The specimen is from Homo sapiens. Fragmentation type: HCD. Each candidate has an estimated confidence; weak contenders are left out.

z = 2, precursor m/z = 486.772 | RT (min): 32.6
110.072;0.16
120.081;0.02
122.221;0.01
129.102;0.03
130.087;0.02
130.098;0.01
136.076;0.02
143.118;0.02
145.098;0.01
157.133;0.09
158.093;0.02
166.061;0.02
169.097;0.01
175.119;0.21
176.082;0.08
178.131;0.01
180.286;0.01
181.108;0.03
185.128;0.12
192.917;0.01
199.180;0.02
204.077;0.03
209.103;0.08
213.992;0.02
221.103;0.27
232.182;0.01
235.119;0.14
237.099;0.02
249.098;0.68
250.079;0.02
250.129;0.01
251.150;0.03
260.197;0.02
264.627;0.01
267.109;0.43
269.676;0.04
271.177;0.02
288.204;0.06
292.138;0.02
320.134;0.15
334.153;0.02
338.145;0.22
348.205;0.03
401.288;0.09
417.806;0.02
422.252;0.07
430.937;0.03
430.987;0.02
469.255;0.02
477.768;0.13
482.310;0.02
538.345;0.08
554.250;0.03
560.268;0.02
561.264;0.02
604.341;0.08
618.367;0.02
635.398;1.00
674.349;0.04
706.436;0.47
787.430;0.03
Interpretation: EHAPHLLR
Confidence: firm, 99%
PTMs: none
Elemental formula: C43H69N15O11
Theoretical neutral mass: 971.5301 Da
Bonds covered: 7 of 7
Species: Homo sapiens
Observed mass: 971.529 Da
Order not fixed by the main ion series: none
Peaks accounted for: y_5 at 635.398, b_2-H2O at 249.098, y_6 at 706.436, b_2 at 267.109, b_3 at 338.145, y_1 at 175.119, imm H at 110.072, b_3-H2O at 320.134, internal PH at 235.119, precursor-H2O^2 at 477.768, y_3 at 401.288, y_4 at 538.345, internal HA at 209.103, y_7^2 at 422.252, y_2 at 288.204, y_4^2 at 269.676, internal PHL at 348.205, b_5-H2O at 554.250, internal HL at 251.150, internal HA-CO at 181.108, y_5-NH3 at 618.367, y_1-NH3 at 158.093, y_2-NH3 at 271.177, internal AP at 169.097